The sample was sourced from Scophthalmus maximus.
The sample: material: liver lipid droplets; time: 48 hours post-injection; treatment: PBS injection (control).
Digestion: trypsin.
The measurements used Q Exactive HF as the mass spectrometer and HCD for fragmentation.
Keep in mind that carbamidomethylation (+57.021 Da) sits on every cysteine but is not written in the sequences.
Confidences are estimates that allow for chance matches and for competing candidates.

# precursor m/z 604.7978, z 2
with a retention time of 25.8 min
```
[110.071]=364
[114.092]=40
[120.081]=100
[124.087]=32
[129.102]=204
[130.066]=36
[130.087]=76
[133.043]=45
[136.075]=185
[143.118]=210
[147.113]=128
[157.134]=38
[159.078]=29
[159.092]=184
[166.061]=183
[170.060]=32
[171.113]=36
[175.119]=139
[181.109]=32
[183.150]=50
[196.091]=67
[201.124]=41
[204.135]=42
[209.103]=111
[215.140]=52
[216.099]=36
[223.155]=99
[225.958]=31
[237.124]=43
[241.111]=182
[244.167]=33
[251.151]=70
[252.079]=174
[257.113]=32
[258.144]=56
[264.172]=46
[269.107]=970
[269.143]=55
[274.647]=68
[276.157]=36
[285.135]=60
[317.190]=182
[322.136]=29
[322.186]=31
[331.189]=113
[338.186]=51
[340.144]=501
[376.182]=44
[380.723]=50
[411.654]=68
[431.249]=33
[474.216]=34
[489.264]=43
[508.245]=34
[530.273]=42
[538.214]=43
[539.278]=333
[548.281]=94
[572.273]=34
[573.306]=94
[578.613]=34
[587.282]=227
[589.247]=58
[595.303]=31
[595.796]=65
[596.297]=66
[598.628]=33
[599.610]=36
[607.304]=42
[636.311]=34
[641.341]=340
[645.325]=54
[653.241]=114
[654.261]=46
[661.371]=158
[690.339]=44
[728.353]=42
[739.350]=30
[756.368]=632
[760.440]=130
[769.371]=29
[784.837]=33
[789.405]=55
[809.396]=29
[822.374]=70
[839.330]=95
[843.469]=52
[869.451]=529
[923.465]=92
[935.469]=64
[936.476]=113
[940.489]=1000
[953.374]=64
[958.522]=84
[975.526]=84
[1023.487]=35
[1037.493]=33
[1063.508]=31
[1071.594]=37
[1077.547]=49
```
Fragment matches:
| m/z | ion |
|---|---|
| 175.119 | y1 +R |
| 338.186 | y2 +Y |
| 641.341 | y5 +GFV |
| 756.368 | y6 +N[+0.9840] |
| 869.451 | y7 +I |
| 940.489 | y8 +A |
| 1077.547 | y9 +H |
| 539.278 | y9²⁺ |
| 269.107 | b2 +MH |
| 340.144 | b3 +A |
| 923.465 | y8-NH3 |
| 322.136 | b3-H2O |
| 241.111 | a2 |
| 595.796 | precursor-H2O²⁺ |
| 181.109 | internal HA-CO |
| 209.103 | internal HA |
| 322.186 | internal HAI |
| 110.071 | immonium H |
| 120.081 | immonium F |
| 136.075 | immonium Y |
| 596.297 | precursor-H2O²⁺ M+1 |
Peptide matches:
1) MHAIN[+0.9840]GFVYR | 99%
Chemical formula: C55H81N15O14S | Mass error: +0.2 ppm | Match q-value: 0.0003 | Neutral mass: 1207.581 Da | Residues the ladder does not order: G6-V8